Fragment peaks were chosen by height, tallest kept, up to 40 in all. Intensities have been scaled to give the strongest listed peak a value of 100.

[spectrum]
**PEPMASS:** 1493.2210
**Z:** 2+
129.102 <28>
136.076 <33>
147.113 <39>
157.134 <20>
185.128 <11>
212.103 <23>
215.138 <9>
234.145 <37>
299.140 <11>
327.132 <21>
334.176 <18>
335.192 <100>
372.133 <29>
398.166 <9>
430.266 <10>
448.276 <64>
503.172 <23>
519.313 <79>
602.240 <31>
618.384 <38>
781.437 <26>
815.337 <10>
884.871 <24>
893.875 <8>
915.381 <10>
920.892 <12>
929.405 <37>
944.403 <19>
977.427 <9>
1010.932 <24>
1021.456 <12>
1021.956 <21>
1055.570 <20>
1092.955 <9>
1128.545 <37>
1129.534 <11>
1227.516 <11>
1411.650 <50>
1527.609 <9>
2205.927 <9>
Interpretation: ALPNC[Carbamidomethyl]MVWRPADGNETSAAYYVALTSK
Chance of being right: 90%
Modified residues: carbamidomethylation on C5
Intensity explained: 78%
Cleavages seen: 11 of 26
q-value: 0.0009
Source protein: Transketolase (NCU01328, F5HDV2)
Taxon: Neurospora crassa
Peak annotations: y1-H2O 129.10; immonium Y 136.08; y1 147.11; a2 157.13; b2 185.13; int. PN 212.10; int. LT 215.14; y2 234.15; int. YY-CO 299.14; int. YY 327.13; int. YVA 334.18; y3 335.19; int. PNC[Carbamidomethyl] 372.13; y4-H2O 430.27; y4 448.28; int. PNC[Carbamidomethyl]M 503.17; y5 519.31; int. PNC[Carbamidomethyl]MV 602.24; y6 618.38; y7 781.44; b18-NH3++ 977.43; b19++ 1021.46; b19++ iso1 1021.96; b9 1128.55; b12 1411.65

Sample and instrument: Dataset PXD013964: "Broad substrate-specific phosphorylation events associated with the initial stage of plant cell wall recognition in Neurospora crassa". Source species: Neurospora crassa. Recorded for this sample: strain: FGSC 2489; genotype: wild type; medium: Vogel's salts, pre-grown on 2% sucrose; treatment: glucomannodextrins; dose: 2 mM; time: 2 minute. Protein cleavage by trypsin. The data come from Q Exactive.